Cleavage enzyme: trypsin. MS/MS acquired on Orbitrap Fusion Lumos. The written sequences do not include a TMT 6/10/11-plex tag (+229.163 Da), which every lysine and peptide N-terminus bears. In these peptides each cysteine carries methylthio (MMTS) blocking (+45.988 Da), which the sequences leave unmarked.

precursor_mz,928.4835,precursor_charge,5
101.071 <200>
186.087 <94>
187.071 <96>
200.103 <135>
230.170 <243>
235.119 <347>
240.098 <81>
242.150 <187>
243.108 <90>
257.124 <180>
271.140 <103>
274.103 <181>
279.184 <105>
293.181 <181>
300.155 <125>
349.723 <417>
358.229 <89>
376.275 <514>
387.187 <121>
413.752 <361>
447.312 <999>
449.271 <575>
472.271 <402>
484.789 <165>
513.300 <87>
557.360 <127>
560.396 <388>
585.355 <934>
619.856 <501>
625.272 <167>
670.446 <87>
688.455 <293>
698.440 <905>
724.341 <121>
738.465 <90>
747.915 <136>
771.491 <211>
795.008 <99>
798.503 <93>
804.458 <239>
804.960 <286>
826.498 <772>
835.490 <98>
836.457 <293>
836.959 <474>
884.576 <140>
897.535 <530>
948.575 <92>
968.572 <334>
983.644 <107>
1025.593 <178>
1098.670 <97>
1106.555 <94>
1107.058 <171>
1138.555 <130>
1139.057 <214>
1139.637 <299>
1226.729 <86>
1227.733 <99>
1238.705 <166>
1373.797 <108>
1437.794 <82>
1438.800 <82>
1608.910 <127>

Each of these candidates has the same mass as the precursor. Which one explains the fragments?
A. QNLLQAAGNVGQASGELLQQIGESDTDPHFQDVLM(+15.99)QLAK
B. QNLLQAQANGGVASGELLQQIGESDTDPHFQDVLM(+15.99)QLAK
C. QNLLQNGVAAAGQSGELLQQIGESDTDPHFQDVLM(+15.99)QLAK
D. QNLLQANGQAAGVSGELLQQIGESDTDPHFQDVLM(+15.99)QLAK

Candidate A. A count of matched b and y ions gives 19 for A, 16 for B, 15 for C and 15 for D.

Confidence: 0.99
Peak assignments:
376.275,y1
447.312,y2
560.396,y3
688.455,y4
835.490,y5
948.575,y6
1437.794,y10
836.457,y12^2
1138.555,y18^2
358.229,b1
472.271,b2
585.355,b3
698.440,b4
826.498,b5
897.535,b6
968.572,b7
1025.593,b8
1139.637,b9
1238.705,b10
670.446,y4-H2O
771.491,y5-CH4SO
884.576,y6-CH4SO
983.644,y7-CH4SO
1098.670,y8-CH4SO
1226.729,y9-CH4SO
1373.797,y10-CH4SO
804.458,y12-CH4SO^2
1106.555,y18-CH4SO^2
557.360,a3
798.503,a5
186.087,GQ internal
187.071,GE internal
200.103,QA internal
235.119,PH internal
242.150,LQ internal
243.108,AGN internal
257.124,QQ internal
271.140,QAA internal
274.103,SGE internal
300.155,GEL internal
387.187,SGEL internal
625.272,PHFQD internal
724.341,PHFQDV internal
101.071,imm(Q)
230.170,intact tag
804.960,y12-CH4SO^2 iso1
836.959,y12^2 iso1
1107.058,y18-CH4SO^2 iso1
1139.057,y18^2 iso1
1227.733,y9-CH4SO iso1
1438.800,y10 iso1